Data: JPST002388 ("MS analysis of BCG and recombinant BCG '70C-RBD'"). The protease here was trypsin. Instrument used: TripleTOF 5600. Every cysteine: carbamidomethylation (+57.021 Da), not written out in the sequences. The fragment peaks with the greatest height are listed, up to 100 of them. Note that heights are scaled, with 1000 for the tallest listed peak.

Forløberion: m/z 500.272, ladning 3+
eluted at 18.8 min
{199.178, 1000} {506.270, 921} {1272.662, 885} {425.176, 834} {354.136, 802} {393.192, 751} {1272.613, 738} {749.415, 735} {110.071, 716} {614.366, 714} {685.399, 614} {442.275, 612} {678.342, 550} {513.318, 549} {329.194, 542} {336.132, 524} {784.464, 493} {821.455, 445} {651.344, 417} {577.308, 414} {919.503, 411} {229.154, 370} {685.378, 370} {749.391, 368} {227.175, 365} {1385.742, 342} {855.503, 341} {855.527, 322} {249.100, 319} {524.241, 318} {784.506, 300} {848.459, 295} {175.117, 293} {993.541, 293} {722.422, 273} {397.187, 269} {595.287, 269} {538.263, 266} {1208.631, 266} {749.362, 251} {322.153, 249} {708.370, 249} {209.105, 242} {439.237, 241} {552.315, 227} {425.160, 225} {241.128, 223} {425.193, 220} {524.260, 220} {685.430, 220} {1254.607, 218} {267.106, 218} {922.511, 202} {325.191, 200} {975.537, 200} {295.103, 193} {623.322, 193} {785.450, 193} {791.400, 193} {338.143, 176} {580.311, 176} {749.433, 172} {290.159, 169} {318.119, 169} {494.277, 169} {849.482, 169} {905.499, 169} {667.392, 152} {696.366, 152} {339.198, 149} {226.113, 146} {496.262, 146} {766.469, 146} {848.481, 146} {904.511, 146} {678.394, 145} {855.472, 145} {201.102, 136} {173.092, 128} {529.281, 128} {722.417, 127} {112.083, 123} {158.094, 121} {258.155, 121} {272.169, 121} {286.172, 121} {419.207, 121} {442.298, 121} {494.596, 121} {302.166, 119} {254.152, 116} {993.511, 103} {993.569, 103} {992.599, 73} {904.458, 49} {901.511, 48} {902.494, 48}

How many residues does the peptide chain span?
Residue count: 14.

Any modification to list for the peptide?
Yes, as follows: oxidation on M13.

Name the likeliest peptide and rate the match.
LISEHAVATALAM[+15.9949]R
Match confidence: 99%

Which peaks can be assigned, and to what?
H immonium: 110.071
y1-NH3: 158.094
y1: 175.117
a2: 199.178
b2: 227.175
y2-CH4SO: 258.155
y2: 322.153
y3-CH4SO: 329.194
internal EHA: 338.143
y3: 393.192
internal SEHA: 425.176
y4-CH4SO: 442.275
parent-H2O(3+): 494.277
parent-NH3(3+): 494.596
y4: 506.270
a5: 552.315
y5: 577.308
b5: 580.311
b6: 651.344
y7-CH4SO: 685.399
y7: 749.391
y8-CH4SO: 784.464
b8: 821.455
y8: 848.459
y9-CH4SO: 855.503
y9-NH3: 902.494
y9: 919.503
b9: 922.511
b10-H2O: 975.537
b10: 993.541
y12-CH4SO: 1208.631
y12-H2O: 1254.607
y12: 1272.613
y13: 1385.742

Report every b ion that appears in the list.
b2, b5, b6, b8, b9 and b10.

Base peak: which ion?
The identity of the m/z 199.178 peak is a2: the first 2 residues (LI), charge 1+, minus CO.